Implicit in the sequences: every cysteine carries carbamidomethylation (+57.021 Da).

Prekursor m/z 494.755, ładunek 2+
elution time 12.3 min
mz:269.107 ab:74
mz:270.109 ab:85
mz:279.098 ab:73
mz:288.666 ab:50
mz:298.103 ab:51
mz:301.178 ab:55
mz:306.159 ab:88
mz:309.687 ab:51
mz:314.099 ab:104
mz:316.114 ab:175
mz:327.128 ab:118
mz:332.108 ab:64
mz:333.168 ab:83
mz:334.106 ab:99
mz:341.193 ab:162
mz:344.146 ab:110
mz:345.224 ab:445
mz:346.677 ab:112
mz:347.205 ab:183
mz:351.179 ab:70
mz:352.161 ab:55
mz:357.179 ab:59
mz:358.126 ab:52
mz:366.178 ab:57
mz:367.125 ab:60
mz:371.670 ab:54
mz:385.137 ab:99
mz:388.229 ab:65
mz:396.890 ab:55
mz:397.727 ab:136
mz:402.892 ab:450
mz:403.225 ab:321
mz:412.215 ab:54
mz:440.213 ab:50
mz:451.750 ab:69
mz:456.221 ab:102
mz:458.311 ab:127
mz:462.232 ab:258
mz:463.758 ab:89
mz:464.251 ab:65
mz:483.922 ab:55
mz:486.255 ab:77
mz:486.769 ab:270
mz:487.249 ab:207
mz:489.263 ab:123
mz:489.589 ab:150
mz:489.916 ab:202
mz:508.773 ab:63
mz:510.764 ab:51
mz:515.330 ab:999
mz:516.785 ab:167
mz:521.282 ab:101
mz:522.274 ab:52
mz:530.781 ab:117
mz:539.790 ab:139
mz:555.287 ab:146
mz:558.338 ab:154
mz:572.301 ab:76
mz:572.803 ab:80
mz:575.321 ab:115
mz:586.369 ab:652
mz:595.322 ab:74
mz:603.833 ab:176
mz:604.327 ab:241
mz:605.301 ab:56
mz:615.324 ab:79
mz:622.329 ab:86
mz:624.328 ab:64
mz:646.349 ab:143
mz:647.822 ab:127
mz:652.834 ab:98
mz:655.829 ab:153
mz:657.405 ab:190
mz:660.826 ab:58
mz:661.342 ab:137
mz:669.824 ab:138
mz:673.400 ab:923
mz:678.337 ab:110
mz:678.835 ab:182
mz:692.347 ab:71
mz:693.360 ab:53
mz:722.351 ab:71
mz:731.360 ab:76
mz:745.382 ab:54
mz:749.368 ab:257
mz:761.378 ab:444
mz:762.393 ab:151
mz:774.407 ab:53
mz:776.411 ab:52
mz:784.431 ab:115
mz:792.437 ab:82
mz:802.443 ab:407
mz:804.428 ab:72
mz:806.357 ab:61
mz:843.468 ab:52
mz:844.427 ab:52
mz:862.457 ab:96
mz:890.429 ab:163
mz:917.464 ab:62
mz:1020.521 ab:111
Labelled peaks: 345.22 = y3 +VAR; 458.31 = y4 +I; 515.33 = y5 +G; 586.37 = y6 +A; 673.40 = y7 +S; 802.44 = y8 +E; 917.46 = y9 +D; 316.11 = b3 +ADE; 784.43 = y8-18; 298.10 = b3-18; 385.14 = b4-18; 314.10 = internal DES-18; 332.11 = internal DES
Peptide: ADESAGIVAR
Match confidence: 99%
Not ruled out: -
Formula: C40H69N13O16; Theoretical neutral mass: 987.4985 Da; Bond coverage: 7 of 9; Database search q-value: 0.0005; Organism: Myxococcus xanthus; Neutral mass: 987.495 Da

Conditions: This sample is of Myxococcus xanthus DK 1622 origin. Recorded for this sample: strain: DK1622 background; material: cells. Proteins were cut into peptides with trypsin. Run on Orbitrap Exploris 480, fragmented with HCD.